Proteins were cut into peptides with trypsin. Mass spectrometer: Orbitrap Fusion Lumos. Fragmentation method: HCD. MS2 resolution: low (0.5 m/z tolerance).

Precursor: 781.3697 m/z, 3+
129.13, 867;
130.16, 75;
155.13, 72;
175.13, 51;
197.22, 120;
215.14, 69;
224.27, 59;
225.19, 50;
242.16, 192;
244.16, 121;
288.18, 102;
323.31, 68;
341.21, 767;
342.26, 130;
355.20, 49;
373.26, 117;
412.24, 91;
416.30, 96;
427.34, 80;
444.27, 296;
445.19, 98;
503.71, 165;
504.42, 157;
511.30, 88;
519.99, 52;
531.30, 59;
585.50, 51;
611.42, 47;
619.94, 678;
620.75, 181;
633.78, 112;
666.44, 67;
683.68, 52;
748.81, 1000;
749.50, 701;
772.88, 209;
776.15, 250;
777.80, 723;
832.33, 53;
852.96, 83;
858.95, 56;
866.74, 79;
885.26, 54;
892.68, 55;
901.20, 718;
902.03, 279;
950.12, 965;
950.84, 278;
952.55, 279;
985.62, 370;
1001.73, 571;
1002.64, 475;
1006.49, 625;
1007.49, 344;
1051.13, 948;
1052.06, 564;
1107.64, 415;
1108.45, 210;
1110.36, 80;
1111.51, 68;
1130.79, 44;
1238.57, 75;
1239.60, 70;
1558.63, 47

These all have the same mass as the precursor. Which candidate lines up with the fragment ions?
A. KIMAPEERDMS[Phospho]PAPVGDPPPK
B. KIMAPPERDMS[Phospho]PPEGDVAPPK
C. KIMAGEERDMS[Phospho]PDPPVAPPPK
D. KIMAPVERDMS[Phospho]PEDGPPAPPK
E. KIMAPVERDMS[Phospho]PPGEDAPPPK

B, KIMAPPERDMS[Phospho]PPEGDVAPPK.

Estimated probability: 95%
Peak annotations:
* 244.16 = y2
* 341.21 = y3
* 412.24 = y4
* 511.30 = y5
* 1006.49 = y10
* 503.71 = y10++
* 852.96 = y15++
* 950.12 = y17++
* 633.78 = y17+++
* 985.62 = y18++
* 1051.13 = y19++
* 1107.64 = y20++
* 242.16 = b2
* 373.26 = b3
* 444.27 = b4
* 585.50 = b10++
* 858.95 = b15++
* 1001.73 = b18++
* 129.13 = y1-H2O
* 323.31 = y3-H2O
* 666.44 = y7-NH3
* 1558.63 = y14-NH3
* 224.27 = b2-H2O
* 355.20 = b3-H2O
* 427.34 = b4-NH3
* 749.50 = b7-H2O
* 1238.57 = b11-H3PO4
* 619.94 = b11-H3PO4++
* 952.55 = b18-H3PO4++
* 416.30 = a4
* 901.20 = y16++ or y17-H3PO4++
* 748.81 = prec-H3PO4+++
* 445.19 = b4 isotope
* 1007.49 = y10 isotope
* 1239.60 = b11-H3PO4 isotope